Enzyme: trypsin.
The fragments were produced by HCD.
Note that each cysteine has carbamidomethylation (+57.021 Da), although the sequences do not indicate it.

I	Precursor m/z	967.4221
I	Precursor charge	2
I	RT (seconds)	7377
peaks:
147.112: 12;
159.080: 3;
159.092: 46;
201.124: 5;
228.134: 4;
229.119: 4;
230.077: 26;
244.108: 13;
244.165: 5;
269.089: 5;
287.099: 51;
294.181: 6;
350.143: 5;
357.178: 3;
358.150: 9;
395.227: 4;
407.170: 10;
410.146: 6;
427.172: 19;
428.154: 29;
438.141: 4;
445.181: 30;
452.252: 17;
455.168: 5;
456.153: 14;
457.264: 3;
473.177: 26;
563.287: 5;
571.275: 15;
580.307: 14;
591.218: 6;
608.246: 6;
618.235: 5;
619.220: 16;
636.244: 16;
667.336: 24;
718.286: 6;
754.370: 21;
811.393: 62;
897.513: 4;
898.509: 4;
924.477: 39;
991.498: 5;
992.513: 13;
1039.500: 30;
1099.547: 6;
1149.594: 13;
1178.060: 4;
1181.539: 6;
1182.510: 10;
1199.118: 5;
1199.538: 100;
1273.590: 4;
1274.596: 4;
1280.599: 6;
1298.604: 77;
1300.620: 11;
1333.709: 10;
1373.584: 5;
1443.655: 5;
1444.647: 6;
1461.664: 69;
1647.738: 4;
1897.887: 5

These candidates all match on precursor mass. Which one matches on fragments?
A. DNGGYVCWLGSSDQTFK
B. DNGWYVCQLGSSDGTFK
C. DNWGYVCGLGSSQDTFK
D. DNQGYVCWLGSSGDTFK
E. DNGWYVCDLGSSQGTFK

Option: E; peptide: DNGWYVCDLGSSQGTFK.

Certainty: 0.99
Matched peaks:
- y1, 147.112
- y2, 294.181
- y3, 395.227
- y4, 452.252
- y5, 580.307
- y6, 667.336
- y7, 754.370
- y8, 811.393
- y9, 924.477
- y10, 1039.500
- y11, 1199.538
- y12, 1298.604
- y13, 1461.664
- y14, 1647.738
- b2, 230.077
- b3, 287.099
- b4, 473.177
- b5, 636.244
- y5-17, 563.287
- y11-18, 1181.539
- y11-17, 1182.510
- y12-18, 1280.599
- y13-18, 1443.655
- y13-17, 1444.647
- b3-18, 269.089
- b4-18, 455.168
- b4-17, 456.153
- b5-18, 618.235
- b5-17, 619.220
- b6-17, 718.286
- a4, 445.181
- a5, 608.246
- DL-28 internal, 201.124
- DL internal, 229.119
- GW internal, 244.108
- NGW internal, 358.150
- GWY internal, 407.170
- immonium W, 159.092